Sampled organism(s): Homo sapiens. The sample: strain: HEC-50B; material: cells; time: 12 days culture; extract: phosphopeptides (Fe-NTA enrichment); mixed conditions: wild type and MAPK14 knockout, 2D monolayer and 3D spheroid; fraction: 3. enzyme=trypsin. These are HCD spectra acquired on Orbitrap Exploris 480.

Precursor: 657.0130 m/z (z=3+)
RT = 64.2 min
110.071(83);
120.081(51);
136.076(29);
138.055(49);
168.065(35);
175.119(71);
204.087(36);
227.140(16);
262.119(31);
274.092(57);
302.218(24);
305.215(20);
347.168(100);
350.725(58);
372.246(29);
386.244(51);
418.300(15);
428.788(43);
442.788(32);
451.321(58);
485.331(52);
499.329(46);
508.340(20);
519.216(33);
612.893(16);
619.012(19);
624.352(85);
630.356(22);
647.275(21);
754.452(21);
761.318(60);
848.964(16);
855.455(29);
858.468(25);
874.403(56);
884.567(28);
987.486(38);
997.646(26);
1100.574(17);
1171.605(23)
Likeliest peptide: (+304.21)-RGIS(+79.97)ALLLNQGDGDR
Reliability: 99%
Modified residues: a TMTpro tag on the N-terminus and phosphorylation on S4
Elemental formula: C73[13C]7H139N24[15N]2O29P
Precursor mass error: +2.9 ppm
Share of listed intensity explained: 52%
Cleavages seen: 9 of 14
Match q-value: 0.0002
Taxon: Homo sapiens
Assigned peaks: 175.119 -> y1+ | 347.168 -> y3+ | 519.216 -> y5+ | 647.275 -> y6+ | 761.318 -> y7+ | 874.403 -> y8+ | 987.486 -> y9+ | 1100.574 -> y10+ | 1171.605 -> y11+ | 350.725 -> b4-H3PO4++ | 386.244 -> b5-H3PO4++ | 884.567 -> b6-H3PO4+ | 442.788 -> b6-H3PO4++ | 997.646 -> b7-H3PO4+ | 499.329 -> b7-H3PO4++ | 612.893 -> b9-H3PO4++ | 848.964 -> b14-H3PO4++ | 624.352 -> parent-H3PO4+++ | 305.215 -> cleaved tag